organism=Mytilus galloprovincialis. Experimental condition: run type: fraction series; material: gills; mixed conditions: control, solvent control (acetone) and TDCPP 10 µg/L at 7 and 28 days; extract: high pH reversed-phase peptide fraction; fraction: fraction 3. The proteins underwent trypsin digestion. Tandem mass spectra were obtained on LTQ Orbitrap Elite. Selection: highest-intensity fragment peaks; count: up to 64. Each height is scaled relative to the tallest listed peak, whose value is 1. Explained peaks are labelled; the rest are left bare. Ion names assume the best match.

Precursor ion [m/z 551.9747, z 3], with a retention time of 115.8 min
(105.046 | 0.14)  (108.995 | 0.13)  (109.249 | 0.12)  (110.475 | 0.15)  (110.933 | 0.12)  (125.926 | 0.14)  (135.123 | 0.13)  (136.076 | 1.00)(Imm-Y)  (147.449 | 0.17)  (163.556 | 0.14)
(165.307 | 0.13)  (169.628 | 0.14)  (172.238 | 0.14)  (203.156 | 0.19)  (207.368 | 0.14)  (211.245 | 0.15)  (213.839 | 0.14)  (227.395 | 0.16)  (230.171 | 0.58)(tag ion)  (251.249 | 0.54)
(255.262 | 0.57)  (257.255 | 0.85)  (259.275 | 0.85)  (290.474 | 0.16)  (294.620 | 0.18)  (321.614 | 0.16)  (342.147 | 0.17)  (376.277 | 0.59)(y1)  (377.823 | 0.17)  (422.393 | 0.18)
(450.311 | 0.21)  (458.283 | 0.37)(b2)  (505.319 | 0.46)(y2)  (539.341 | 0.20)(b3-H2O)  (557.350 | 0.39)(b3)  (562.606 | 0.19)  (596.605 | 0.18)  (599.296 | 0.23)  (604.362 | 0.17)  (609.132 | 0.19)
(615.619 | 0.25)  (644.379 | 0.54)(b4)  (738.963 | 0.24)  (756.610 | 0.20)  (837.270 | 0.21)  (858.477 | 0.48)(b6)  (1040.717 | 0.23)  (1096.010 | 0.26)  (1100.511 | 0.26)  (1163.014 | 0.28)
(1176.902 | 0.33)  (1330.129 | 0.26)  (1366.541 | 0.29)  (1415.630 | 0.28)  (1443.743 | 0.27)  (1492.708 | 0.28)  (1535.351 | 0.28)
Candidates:
- [+229.1629]-DIVSVDYQEK[+229.1629] [99%]
Molecular formula: C68[13C]8H122N14[15N]2O24
Theoretical neutral mass: 1652.9027 Da
Share of listed intensity explained: 29%
Bond coverage: 6 of 9
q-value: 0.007